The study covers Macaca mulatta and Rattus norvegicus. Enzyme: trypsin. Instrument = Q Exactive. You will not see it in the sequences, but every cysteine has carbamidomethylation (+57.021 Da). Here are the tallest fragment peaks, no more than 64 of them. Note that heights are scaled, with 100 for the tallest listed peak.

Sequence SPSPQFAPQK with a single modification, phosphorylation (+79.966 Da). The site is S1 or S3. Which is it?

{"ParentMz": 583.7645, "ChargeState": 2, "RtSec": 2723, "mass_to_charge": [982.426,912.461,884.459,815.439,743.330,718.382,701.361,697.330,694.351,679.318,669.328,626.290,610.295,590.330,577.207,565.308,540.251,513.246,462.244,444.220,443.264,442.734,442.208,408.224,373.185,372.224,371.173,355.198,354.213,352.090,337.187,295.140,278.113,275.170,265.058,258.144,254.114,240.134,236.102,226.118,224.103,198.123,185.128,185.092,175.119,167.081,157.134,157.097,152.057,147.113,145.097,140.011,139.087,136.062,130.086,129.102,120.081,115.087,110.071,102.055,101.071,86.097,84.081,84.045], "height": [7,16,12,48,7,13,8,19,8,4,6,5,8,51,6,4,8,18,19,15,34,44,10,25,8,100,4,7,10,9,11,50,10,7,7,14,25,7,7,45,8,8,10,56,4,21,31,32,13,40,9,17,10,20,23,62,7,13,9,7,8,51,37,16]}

Evidence: b2 at 185.092 and y9 2+ at 540.251. Fits S3. Does not fit S1. The answer is S3, corresponding to SPS(+79.97)PQFAPQK.

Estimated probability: 99%
Ion assignments:
immonium Q-NH3	84.045
immonium K-NH3	84.081
immonium Q	101.071
immonium F	120.081
y1-H2O	129.102
y1-NH3	130.086
y1	147.113
a2	157.097
b2-H2O	167.081
b2	185.092
internal PQ-CO	198.123
internal PQ	226.118
b3-H3PO4	254.114
y2-NH3	258.144
internal PS(+79.97)	265.058
y2	275.170
b3	352.090
y3-H2O	354.213
y3-NH3	355.198
y3	372.224
internal PQF	373.185
y7 2+	408.224
y8-H3PO4 2+	442.734
y4	443.264
internal PQFA	444.220
y9 2+	540.251
b5	577.207
y5	590.330
b6-H3PO4	626.290
b7-H3PO4	697.330
y6-NH3	701.361
y6	718.382
y7	815.439
y8-H3PO4	884.459